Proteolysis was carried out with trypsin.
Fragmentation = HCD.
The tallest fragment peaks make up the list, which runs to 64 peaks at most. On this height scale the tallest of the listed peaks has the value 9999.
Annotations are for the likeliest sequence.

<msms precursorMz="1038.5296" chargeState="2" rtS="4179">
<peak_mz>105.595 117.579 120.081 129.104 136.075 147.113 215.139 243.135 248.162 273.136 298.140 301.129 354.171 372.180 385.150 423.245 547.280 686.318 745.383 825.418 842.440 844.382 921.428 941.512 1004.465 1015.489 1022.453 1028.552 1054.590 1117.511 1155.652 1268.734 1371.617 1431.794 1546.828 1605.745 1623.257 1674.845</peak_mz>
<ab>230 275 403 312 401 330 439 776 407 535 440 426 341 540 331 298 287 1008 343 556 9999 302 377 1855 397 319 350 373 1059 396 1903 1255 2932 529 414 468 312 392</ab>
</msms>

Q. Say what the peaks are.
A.
- 547.28: y5
- 745.38: y7 +PT
- 842.44: y8 +P
- 941.51: y9 +V
- 1054.59: y10 +L
- 1155.65: y11 +T
- 1268.73: y12 +L
- 1431.79: y13 +Y
- 1546.83: y14 +D
- 1674.85: y15 +Q
- 301.13: b2 +NW
- 921.43: b7
- 1022.45: b8 +T
- 825.42: y8-NH3
- 385.15: b3-NH3
- 1004.47: b8-H2O
- 1117.51: b9-H2O
- 273.14: a2
- 215.14: internal LT
- 136.08: immonium Y

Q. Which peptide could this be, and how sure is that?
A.
* NWTQDYLTLVPPTETAAR (near certain)

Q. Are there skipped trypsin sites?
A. Missed sites: 0.

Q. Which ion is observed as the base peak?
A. The identity of the m/z 842.440 peak is y8: the last 8 residues (PPTETAAR), charge 1+.